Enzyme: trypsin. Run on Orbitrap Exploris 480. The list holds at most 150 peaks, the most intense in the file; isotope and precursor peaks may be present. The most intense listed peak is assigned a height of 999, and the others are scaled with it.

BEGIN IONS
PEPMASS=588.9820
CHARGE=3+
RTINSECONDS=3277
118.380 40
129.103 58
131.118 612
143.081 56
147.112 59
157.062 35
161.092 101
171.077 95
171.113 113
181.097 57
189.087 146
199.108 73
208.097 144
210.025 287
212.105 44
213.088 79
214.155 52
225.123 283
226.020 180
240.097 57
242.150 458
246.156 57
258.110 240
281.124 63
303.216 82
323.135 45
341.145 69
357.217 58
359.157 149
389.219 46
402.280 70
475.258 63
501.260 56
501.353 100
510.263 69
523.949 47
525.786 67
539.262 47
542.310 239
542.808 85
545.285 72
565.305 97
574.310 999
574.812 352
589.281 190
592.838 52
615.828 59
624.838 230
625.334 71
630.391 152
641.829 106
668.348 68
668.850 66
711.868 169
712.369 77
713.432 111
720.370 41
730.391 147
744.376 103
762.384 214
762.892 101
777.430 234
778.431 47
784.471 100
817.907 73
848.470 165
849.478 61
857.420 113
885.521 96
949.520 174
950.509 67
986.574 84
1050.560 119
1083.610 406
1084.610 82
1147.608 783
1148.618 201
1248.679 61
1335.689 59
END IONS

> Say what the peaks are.
574.310 [y10 2+] | 1147.608 [y10] | 242.150 [b2] | 1083.610 [y10-CH4SO] | 574.812 [y10 2+ isotope] | 225.123 [b2-NH3] | 542.310 [y10-CH4SO 2+] | 777.430 [y6] | 624.838 [y11 2+] | 762.384 [y14 2+] | 1148.618 [y10 isotope] | 949.520 [y8] | 711.868 [y13 2+] | 848.470 [y7] | 630.391 [y5] | 730.391 [y14-CH4SO 2+] | 189.087 [int(TS)] | 1050.560 [y9] | 171.113 [int(TP-CO)] | 713.432 [y6-CH4SO] | 762.892 [y14 2+ isotope] | 161.092 [int(TS-CO)] | 784.471 [y7-CH4SO] | 501.353 [y4] | 565.305 [y10-H2O 2+] | 885.521 [y8-CH4SO] | 171.077 [int(TS-H2O)] | 542.808 [y10-CH4SO 2+ isotope] | 1084.610 [y10-CH4SO isotope] | 303.216 [y2] | 712.369 [y13 2+ isotope] | 817.907 [y15-NH3 2+] | 199.108 [int(TP)] | 625.334 [y11 2+ isotope] | 402.280 [y3] | 668.348 [y12 2+] | 525.786 [y9 2+] | 668.850 [y12 2+ isotope] | 475.258 [y8 2+] | 849.478 [y7 isotope] | 1248.679 [y11] | 1335.689 [y12] | 615.828 [y11-H2O 2+] | 147.112 [y1] | 129.103 [y1-H2O] | 357.217 [y6-CH4SO 2+] | 181.097 [int(TP-H2O)] | 214.155 [a2] | 592.838 [y11-CH4SO 2+] | 778.431 [y6 isotope] | 389.219 [y6 2+]

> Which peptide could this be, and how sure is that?
LQTSSTPTTAM[+15.9949]EVVRK
Probability correct: 90%
Could also be: n/a

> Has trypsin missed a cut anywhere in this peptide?
Yes, 1; the enzyme did not cut after R15.

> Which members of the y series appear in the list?
y1, y2, y3, y4, y5, y6, y7, y8, y9, y10, y11, y12, y13 and y14.

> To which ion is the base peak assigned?
The identity of the m/z 574.310 peak is y10 2+: the last 10 residues (PTTAMEVVRK), charge 2+.

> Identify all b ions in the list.
b2.